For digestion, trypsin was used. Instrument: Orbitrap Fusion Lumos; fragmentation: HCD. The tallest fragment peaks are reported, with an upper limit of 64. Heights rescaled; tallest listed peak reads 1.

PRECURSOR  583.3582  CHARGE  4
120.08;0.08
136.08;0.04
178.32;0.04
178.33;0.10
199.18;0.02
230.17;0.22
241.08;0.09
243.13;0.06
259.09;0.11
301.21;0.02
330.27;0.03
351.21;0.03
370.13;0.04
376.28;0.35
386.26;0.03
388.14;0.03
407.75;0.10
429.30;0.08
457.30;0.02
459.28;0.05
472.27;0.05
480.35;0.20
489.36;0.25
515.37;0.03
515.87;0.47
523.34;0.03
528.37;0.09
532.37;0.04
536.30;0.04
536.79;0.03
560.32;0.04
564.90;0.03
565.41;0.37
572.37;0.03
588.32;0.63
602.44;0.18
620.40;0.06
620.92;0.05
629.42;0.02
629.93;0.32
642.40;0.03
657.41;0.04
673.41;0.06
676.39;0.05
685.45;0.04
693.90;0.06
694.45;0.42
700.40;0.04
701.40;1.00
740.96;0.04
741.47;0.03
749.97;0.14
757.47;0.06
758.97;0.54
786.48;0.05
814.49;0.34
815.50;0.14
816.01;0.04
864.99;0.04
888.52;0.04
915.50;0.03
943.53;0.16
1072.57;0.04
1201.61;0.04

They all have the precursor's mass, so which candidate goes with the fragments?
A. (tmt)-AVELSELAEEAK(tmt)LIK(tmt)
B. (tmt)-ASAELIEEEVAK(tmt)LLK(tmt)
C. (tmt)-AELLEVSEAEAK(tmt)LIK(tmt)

Candidate B, (tmt)-ASAELIEEEVAK(tmt)LLK(tmt).

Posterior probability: 99%
Explained peaks:
230.17: whole tag
241.08: internal EE-H2O
243.13: internal EL
259.09: internal EE
301.21: b1+
370.13: internal EEE-H2O
376.28: y1+
388.14: internal EEE
429.30: internal AK(tmt)
459.28: b3+
480.35: y4++
489.36: y2+
515.87: y5++
528.37: internal VAK(tmt)
560.32: a4+
565.41: y6++
588.32: b4+
602.44: y3+
620.92: y7-H2O++
629.93: y7++
657.41: internal EVAK(tmt)
673.41: a5+
685.45: y8-H2O++
694.45: y8++
701.40: b5+
749.97: y9-H2O++
758.97: y9++
814.49: b6+
864.99: b12++
943.53: b7+
1072.57: b8+
1201.61: b9+